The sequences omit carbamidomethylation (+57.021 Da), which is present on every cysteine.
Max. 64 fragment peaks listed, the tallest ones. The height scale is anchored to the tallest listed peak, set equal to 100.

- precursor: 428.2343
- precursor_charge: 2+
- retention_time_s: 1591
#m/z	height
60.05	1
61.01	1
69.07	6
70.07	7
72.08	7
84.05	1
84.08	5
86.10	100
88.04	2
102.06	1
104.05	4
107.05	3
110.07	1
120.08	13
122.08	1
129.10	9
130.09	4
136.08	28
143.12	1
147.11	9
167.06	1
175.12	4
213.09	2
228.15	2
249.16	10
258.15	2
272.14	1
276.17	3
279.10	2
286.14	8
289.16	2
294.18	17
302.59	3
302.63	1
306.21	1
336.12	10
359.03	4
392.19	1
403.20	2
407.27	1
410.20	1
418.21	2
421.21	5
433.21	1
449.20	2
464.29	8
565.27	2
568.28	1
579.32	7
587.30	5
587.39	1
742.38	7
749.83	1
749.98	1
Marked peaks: imm L/I (86.10), imm Y (136.08), y2 (294.18), imm F (120.08), a2 (249.16), internal YDG (336.12), y1 (147.11), y1-H2O (129.10), internal DGL (286.14), y4 (464.29), y6 (742.38), y5 (579.32), imm K-NH3 (84.08), a4 (421.21), y1-NH3 (130.09), y2-H2O (276.17), b4 (449.20), imm D (88.04), internal YD (279.10), y3 (407.27), internal DGLF (433.21)
Likeliest peptide: IYDGLFK 99%
Modified residues: none
Mass error: +0.3 ppm
Backbone bonds with an ion: 6 of 6
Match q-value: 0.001
Protein match: Isocitrate dehydrogenase [NADP] (PF3D7_1345700, Q8I6T2)
Protein's organism: Plasmodium falciparum
Observed mass: 854.454 Da
Stretches of unproven order: none

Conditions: Sample source (organism): Plasmodium falciparum 3D7. The sample: material: parasite lysate (asexual erythrocytic stages); genotype: PfCullin-1 GFP knock-in; treatment: GFP-Trap immunoprecipitation; time: asynchronous culture; medium: RPMI 1640-albumax with human erythrocytes; extract: GFP-Trap eluate, in-gel tryptic digest. For digestion, trypsin was used. Fragmentation: HCD; instrument: Q Exactive HF.